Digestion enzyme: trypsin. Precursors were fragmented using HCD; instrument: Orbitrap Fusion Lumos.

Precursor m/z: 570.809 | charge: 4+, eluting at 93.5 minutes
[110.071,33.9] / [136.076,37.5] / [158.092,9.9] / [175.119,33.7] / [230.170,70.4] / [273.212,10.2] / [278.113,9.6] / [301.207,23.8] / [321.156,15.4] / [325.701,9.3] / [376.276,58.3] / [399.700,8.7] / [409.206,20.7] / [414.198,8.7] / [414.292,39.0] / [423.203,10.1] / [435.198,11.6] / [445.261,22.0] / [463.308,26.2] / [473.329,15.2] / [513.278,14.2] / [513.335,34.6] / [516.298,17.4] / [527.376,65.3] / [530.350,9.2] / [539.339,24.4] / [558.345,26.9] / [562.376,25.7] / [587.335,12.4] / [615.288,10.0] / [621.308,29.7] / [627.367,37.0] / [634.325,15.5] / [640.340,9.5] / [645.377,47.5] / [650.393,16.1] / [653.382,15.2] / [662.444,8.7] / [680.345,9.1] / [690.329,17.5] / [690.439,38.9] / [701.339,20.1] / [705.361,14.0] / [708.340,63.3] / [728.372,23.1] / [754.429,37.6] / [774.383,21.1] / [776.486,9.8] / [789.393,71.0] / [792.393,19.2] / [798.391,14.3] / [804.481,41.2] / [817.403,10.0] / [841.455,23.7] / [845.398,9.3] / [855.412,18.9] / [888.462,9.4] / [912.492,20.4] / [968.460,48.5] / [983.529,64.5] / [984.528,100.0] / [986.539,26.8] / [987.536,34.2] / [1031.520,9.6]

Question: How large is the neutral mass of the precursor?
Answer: The m/z less the proton mass (1.00728), all multiplied by 4, is 2279.207 Da.

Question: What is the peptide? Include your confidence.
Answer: (tmt)-QTGASDVITWNDIHHK(tmt) - 0.99

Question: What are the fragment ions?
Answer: immonium H 110.071, intact tag 230.170, y3^2+ 325.701, y1 376.276, y2 513.335, b3 516.298, b4 587.335, y8^2+ 640.340, y3 650.393, b6 789.393, b7 888.462, b8-H2O 983.529, b8-NH3 984.528
Probably mixed in: (tmt)-AILYNYR/2 at m/z 571.33, with y1 175.119, b2 414.292, b3 527.376, y4 615.288, b4 690.439, y5 728.372, b5 804.481, y6 841.455